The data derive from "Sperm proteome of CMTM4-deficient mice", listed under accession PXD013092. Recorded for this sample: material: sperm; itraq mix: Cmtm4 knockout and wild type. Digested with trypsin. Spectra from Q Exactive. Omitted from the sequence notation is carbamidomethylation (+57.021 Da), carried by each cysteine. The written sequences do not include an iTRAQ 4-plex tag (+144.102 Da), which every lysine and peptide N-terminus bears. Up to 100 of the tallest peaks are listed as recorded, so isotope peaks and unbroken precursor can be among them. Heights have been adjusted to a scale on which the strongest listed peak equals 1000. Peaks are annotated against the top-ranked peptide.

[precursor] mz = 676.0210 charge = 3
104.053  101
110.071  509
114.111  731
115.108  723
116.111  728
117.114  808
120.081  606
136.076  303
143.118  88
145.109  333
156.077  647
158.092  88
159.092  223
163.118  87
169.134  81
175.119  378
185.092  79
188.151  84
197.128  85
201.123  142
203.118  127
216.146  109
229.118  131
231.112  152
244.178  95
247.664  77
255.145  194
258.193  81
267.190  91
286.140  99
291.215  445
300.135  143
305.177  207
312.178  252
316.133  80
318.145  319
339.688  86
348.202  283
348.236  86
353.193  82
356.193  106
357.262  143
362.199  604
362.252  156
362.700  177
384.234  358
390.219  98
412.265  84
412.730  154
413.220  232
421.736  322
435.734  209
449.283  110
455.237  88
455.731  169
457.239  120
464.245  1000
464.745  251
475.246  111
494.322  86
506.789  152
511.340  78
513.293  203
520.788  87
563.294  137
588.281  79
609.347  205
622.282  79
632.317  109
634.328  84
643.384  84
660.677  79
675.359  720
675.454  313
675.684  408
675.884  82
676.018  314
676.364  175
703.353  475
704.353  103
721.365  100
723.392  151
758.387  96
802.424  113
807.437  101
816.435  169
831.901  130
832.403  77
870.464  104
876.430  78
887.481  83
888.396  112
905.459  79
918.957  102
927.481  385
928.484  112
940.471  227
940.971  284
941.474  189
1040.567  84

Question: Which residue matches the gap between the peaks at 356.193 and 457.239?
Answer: Subtraction gives 101.046, which matches the residue mass of threonine (T) (101.048).

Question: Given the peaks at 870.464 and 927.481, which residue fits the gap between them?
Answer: Taking the difference yields 57.017, in agreement with glycine (G), residue mass 57.021.

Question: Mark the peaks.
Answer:
156.077 → y(1)
255.145 → y(2)
356.193 → y(3)
457.239 → y(4)
588.281 → y(5)
758.387 → y(7)
244.178 → b(1)
357.262 → b(2)
494.322 → b(3)
247.664 → b(3)++
609.347 → b(4)
305.177 → b(4)++
723.392 → b(5)
362.199 → b(5)++
870.464 → b(6)
435.734 → b(6)++
927.481 → b(7)
464.245 → b(7)++
1040.567 → b(8)
520.788 → b(8)++
353.193 → b(5)-H2O++
455.237 → b(7)-H2O++
455.731 → b(7)-NH3++
286.140 → internal-VEG
104.053 → immonium M
110.071 → immonium H
120.081 → immonium F
145.109 → whole tag
114.111 → reporter ion
115.108 → reporter ion
116.111 → reporter ion
117.114 → reporter ion
362.700 → b(5)++ M+1
464.745 → b(7)++ M+1
928.484 → b(7) M+1

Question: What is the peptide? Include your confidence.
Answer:
1) VIHDNFGIVEGLMTTVH (confidence 99%)

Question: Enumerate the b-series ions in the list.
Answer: b1, b2, b3, b4, b5, b6, b7 and b8.